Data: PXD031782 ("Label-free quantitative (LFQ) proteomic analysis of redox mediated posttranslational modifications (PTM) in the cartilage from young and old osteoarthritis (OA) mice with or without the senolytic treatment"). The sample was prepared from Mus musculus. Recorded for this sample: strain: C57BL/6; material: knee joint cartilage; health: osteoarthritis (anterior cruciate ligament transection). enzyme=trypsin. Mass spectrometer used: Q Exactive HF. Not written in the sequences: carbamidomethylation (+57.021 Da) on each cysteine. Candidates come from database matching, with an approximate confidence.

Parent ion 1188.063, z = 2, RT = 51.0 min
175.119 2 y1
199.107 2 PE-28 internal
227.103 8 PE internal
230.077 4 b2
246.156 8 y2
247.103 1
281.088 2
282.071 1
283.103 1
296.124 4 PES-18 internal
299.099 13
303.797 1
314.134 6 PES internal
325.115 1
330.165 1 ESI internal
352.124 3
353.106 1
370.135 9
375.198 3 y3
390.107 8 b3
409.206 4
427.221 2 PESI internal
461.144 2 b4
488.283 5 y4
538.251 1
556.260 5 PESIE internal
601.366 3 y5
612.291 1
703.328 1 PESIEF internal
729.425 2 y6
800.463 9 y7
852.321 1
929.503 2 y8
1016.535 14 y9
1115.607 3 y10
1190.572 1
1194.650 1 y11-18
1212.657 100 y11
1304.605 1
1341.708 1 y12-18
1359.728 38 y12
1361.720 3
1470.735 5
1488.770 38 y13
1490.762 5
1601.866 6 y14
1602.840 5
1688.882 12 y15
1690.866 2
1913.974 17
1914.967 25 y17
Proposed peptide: DNCAPESIEFPVSEAQILEAR - 0.99
Modifications: only the fixed ones; Chemical formula: C101H159N27O37S; Calculated monoisotopic mass: 2374.1111 Da; Share of listed intensity explained: 80%; Backbone bonds with an ion: 18 of 20; Source protein: Integrin beta-3 (Itgb3, O54890); Protein's organism: Mus musculus; Order not shown by the fragments: D1-N2, P5-E6